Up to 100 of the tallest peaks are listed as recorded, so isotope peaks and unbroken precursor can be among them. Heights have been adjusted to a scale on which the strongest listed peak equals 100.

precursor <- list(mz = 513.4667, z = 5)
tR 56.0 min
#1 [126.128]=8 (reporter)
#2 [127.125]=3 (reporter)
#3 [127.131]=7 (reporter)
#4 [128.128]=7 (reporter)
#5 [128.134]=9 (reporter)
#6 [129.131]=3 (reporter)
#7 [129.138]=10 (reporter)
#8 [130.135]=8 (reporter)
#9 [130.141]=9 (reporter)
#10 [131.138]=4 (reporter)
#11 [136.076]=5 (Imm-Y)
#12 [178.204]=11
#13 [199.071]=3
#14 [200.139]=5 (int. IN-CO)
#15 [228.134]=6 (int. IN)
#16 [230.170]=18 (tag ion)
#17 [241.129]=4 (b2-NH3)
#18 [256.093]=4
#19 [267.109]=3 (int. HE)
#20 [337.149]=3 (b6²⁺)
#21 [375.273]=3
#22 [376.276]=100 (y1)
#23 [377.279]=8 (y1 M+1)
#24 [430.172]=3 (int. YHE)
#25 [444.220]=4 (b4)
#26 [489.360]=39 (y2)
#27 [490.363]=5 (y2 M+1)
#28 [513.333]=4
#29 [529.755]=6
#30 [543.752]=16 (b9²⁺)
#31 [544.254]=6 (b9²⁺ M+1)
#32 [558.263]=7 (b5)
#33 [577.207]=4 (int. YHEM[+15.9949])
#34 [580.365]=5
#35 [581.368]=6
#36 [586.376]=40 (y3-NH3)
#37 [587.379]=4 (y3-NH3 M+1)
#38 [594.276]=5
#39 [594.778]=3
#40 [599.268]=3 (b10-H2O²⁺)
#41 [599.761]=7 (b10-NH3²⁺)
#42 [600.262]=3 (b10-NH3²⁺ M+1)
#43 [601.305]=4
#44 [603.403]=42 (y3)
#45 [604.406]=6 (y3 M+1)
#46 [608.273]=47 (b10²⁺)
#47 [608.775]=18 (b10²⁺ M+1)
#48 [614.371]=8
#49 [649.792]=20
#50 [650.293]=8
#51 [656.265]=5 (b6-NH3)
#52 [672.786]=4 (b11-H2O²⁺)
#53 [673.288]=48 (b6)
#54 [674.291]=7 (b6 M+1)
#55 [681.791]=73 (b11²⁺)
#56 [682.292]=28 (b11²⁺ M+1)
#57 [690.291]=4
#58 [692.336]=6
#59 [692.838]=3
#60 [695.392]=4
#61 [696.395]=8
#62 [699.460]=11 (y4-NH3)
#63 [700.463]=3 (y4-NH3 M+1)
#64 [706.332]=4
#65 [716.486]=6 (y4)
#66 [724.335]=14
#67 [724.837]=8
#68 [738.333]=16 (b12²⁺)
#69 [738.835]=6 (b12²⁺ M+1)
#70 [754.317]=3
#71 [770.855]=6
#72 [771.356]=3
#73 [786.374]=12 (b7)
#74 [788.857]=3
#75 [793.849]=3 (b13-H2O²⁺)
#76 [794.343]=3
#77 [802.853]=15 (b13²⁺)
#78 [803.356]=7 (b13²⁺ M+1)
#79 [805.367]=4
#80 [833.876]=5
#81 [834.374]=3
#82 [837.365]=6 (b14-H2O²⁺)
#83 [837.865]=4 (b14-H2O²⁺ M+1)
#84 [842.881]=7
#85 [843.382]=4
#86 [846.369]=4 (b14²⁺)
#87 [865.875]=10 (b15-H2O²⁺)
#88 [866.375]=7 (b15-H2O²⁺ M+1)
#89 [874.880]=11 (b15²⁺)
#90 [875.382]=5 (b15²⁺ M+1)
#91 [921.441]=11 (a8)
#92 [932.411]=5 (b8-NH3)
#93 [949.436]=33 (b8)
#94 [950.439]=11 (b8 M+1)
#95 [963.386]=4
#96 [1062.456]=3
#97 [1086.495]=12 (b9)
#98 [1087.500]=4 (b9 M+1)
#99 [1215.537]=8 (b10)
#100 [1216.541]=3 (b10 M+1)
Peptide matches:
1) TREGNDLYHEM[+15.9949]IESGVINLK[+229.1629] (0.99)
PTMs: oxidation on M11 and a TMT 6/10/11-plex tag on K20 | Formula: C107[13C]4H180N29[15N]O37S | Cleavages seen: 16 of 19 | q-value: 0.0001 | Source protein: ATP synthase F(1) complex catalytic subunit beta, mitochondrial (Atp5f1b, P56480) | Residues: 240-259 | Residues whose order the peaks leave open: T1-G4

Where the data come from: The analysed material came from Mus musculus. The peptides come from proteins digested with trypsin. Instrument and fragmentation method: Orbitrap Fusion Lumos, HCD.